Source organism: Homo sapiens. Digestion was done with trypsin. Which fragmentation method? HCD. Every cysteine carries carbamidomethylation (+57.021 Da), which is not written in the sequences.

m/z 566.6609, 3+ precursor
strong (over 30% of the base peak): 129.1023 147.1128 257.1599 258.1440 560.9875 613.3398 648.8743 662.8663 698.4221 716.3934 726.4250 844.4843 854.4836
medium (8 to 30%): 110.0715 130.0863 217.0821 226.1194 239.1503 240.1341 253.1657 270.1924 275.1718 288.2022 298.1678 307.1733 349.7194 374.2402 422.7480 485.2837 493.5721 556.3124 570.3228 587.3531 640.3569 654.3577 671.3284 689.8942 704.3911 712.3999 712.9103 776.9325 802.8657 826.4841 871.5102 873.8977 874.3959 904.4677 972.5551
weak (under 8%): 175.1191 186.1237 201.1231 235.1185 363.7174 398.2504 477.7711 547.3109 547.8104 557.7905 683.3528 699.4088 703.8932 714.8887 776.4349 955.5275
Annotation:
* 147.1128 = y1
* 275.1718 = y2
* 374.2402 = y3
* 587.3531 = y5
* 716.3934 = y6
* 844.4843 = y7
* 422.7480 = y7++
* 972.5551 = y8
* 714.8887 = y12++
* 270.1924 = b2
* 398.2504 = b3
* 485.2837 = b4
* 613.3398 = b5
* 307.1733 = b5++
* 726.4250 = b6
* 363.7174 = b6++
* 854.4836 = b7
* 556.3124 = b9++
* 662.8663 = b11++
* 712.3999 = b12++
* 776.4349 = b13++
* 129.1023 = y1-H2O
* 130.0863 = y1-NH3
* 257.1599 = y2-H2O
* 258.1440 = y2-NH3
* 570.3228 = y5-NH3
* 826.4841 = y7-H2O
* 955.5275 = y8-NH3
* 477.7711 = y8-H2O++
* 253.1657 = b2-NH3
* 298.1678 = b5-H2O++
* 547.3109 = b9-H2O++
* 654.3577 = b11-NH3++
* 703.8932 = b12-NH3++
* 560.9875 = precursor-NH3+++
* 547.8104 = b9-H2O++ M+1
Proposed sequence: LRQSQLQKENVVQK (very strong)
Mods: none; Organism: Homo sapiens; Measured neutral mass: 1696.961 Da; Order not shown by the fragments: L1-R2, N10-V11